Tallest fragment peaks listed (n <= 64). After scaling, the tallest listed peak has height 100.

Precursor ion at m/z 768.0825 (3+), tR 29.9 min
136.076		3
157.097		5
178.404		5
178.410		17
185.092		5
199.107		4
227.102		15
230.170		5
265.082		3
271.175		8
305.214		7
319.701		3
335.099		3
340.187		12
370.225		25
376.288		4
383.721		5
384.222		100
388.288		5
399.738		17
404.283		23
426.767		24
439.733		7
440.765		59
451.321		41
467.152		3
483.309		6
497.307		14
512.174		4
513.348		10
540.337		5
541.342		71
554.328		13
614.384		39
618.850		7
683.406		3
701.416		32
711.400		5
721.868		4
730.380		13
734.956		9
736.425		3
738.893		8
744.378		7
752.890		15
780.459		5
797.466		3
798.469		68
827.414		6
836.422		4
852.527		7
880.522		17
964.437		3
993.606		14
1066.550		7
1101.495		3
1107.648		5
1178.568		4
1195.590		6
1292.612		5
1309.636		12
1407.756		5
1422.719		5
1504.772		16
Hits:
* [TMTpro]-VHPEIINENGN[Ammonia-loss]PSYK[TMTpro] - medium, 80%
* [TMTpro]-VHPEIINEN[Ammonia-loss]GNPSYK[TMTpro] - very low, 10%
Protein match: Thioredoxin domain-containing protein 12 (TXNDC12, O95881); Species: Homo sapiens; Measured neutral mass: 2301.226 Da
Fragment assignments for the leading candidate: 136.076 = imm(Y), 157.097 = internal PS-CO, 185.092 = internal PS, 199.107 = internal PE-CO, 227.102 = internal PE, 271.175 = b2++, 305.214 = whole tag, 319.701 = b3++, 340.187 = internal PEI, 376.288 = a1+, 384.222 = b4++, 399.738 = y4++, 404.283 = b1+, 439.733 = y5-NH3++, 440.765 = b5++, 451.321 = y1+, 497.307 = b6++, 513.348 = a2+, 541.342 = b2+, 554.328 = b7++, 614.384 = y2+, 618.850 = b8++, 683.406 = y3-H2O+, 701.416 = y3+, 744.378 = b11-NH3++, 752.890 = b11++, 780.459 = y4-H2O+, 798.469 = y4+, 836.422 = b13-NH3++, 852.527 = a5+, 880.522 = b5+, 993.606 = b6+, 1066.550 = y7+, 1107.648 = b7+, 1178.568 = y8-NH3+, 1195.590 = y8+, 1292.612 = y9-NH3+, 1309.636 = y9+, 1407.756 = b10+, 1422.719 = y10+, 1504.772 = b11+

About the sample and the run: The sample originates from Homo sapiens. The sample was digested using trypsin. Acquired on Orbitrap Fusion Lumos with HCD.